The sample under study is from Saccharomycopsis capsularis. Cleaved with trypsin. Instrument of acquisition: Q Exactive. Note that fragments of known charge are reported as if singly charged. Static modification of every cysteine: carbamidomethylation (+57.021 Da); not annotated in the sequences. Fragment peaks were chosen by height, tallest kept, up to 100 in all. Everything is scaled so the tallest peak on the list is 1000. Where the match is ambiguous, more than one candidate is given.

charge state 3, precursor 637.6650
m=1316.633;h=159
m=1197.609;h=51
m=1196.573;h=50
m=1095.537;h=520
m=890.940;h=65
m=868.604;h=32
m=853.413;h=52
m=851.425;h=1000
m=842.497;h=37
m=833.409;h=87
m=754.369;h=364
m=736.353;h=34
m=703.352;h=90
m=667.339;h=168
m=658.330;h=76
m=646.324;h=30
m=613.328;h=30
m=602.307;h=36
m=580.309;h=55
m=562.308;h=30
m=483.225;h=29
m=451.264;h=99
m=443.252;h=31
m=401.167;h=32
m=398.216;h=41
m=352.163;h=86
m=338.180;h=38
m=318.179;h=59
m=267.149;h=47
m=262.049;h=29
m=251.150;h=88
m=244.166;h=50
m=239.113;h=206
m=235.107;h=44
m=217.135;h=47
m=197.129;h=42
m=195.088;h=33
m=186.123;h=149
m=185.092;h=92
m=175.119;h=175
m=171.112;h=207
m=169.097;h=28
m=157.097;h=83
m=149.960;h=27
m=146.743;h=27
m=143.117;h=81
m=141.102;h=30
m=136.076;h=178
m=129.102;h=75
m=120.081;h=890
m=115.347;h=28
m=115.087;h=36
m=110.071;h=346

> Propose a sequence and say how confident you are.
{"LGFFLHTPFPSSEIYR": "99%"}

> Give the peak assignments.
{"H immonium": 110.071, "F immonium": 120.081, "Y immonium": 136.076, "a2": 143.117, "internal-PS-CO": 157.097, "b2": 171.112, "y1": 175.119, "internal-PS": 185.092, "internal-HT": 239.113, "internal-LH": 251.150, "b3": 318.179, "y2": 338.180, "internal-GFF": 352.163, "internal-FLH": 398.216, "internal-PSSE": 401.167, "y3": 451.264, "y4": 580.309, "y11-H2O++": 658.330, "y5": 667.339, "y6-H2O": 736.353, "y6": 754.369, "y7-H2O": 833.409, "y7": 851.425, "y15-NH3++": 890.940, "y9": 1095.537, "y10": 1196.573, "y11-NH3": 1316.633}